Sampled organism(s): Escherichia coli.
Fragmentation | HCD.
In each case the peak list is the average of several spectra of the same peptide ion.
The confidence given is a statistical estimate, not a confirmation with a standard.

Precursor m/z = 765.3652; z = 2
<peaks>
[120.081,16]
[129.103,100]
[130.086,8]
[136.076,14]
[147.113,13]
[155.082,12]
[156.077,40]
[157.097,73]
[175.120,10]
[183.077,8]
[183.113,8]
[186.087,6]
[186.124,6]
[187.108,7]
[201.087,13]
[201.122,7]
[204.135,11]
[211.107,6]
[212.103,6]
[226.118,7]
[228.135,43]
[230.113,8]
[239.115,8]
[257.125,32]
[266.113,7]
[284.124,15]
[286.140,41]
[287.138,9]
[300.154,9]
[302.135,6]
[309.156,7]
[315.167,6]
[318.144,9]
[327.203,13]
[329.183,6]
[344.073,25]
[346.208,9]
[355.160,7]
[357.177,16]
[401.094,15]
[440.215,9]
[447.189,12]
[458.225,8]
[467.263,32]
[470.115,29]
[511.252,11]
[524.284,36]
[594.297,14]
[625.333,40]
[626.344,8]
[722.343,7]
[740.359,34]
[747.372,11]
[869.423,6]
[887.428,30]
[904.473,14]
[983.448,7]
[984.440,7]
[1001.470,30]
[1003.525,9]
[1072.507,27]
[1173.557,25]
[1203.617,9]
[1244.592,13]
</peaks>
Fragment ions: y_1 (156.077); y_2 (257.125); y_4 (467.263); y_5 (524.284); y_6 (625.333); y_7 (740.359); y_8 (887.428); y_9 (1001.470); y_10 (1072.507); y_11 (1173.557); y_12 (1244.592); b_2 (157.097); b_3 (286.140); b_4 (357.177); b_5 (458.225); y_2-H2O (239.115); y_7-H2O (722.343); y_8-H2O (869.423); y_9-NH3 (984.440); b_5-H2O (440.215); b_6-H2O (511.252); a_2 (129.103); a_4 (329.183); int GP (155.082); int EA-H2O (183.077); int AN (186.087); int EA (201.087); int EAT-H2O (284.124); int TAN (287.138); int VEA (300.154); int EAT (302.135); Imm-F (120.081); y_6 isotope (626.344)
Best match: GVEATANFDTGPLTH - 99%
Modifications: none
Calculated mass: 1528.7158 Da
Cleavages seen: 12 of 14
Source protein: Vitamin B12 transporter BtuB (btuB, P06129)
Organism: Escherichia coli